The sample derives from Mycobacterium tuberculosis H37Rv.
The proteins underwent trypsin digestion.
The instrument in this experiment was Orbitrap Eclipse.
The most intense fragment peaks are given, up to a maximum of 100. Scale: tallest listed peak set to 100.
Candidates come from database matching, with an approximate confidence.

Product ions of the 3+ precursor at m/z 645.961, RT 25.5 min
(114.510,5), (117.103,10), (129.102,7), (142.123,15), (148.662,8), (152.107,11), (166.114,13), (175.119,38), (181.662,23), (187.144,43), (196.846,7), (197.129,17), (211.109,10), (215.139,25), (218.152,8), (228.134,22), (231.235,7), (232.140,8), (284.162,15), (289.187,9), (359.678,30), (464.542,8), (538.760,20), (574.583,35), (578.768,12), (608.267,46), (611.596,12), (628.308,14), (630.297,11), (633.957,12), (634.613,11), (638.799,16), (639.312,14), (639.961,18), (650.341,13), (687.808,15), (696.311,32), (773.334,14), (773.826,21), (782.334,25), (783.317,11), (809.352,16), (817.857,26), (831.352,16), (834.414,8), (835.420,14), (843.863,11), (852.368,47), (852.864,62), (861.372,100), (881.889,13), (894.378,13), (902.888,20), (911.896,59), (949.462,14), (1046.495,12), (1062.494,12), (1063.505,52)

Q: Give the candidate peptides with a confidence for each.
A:
#1 LTSAGDDAERSDEEERR, very strong, 99%

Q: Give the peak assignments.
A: 175.119 -> y1 | 166.114 -> y2(2+) | 359.678 -> y5(2+) | 538.760 -> y8(2+) | 638.799 -> y10(2+) | 696.311 -> y11(2+) | 782.334 -> y13(2+) | 817.857 -> y14(2+) | 861.372 -> y15(2+) | 574.583 -> y15(3+) | 911.896 -> y16(2+) | 608.267 -> y16(3+) | 215.139 -> b2 | 773.334 -> y13-H2O(2+) | 773.826 -> y13-NH3(2+) | 852.368 -> y15-H2O(2+) | 852.864 -> y15-NH3(2+) | 902.888 -> y16-H2O(2+) | 197.129 -> b2-H2O | 284.162 -> b3-H2O | 187.144 -> a2 | 639.961 -> p-H2O(3+)